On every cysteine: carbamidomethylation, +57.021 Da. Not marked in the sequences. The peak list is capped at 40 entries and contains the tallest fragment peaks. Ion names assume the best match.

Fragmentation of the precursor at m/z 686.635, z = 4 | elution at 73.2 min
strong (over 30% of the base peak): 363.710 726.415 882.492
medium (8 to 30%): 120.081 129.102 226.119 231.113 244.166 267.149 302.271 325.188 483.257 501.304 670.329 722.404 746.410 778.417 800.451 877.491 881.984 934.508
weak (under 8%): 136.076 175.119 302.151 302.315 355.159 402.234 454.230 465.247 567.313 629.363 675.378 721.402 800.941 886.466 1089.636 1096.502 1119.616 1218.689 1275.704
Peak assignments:
Imm-F	120.08
y1-H2O+	129.10
internal PQ	226.12
b2-H2O+	231.11
y2+	244.17
b3-H2O+	302.15
internal PQV	325.19
internal PGAE	355.16
y7++	363.71
y4+	402.23
internal PQVE	454.23
internal PQVSA	483.26
y5+	501.30
internal PQVEL	567.31
y6+	629.36
y7+	726.42
b17++	881.98
b8+	886.47
Rank 1: FTAPQVELVGPRLPGAEVGVPQVSAPK
Conf.: 90%
Modified residues: none
Calculated monoisotopic mass: 2742.5068 Da
Matched intensity: 60%
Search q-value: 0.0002
Species: Homo sapiens
Order taken from the database: F1-L8, V9-E17, V18-V20, S24-A25, P26-K27

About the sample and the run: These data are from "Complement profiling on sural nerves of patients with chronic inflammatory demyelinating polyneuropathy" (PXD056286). The sample was prepared from Homo sapiens. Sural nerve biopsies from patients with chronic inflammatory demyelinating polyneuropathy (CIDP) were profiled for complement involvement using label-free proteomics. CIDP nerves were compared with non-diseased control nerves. Experimental condition: material: sural nerve. The protease here was trypsin. Fragmentation was carried out by HCD, with Q Exactive HF as the instrument.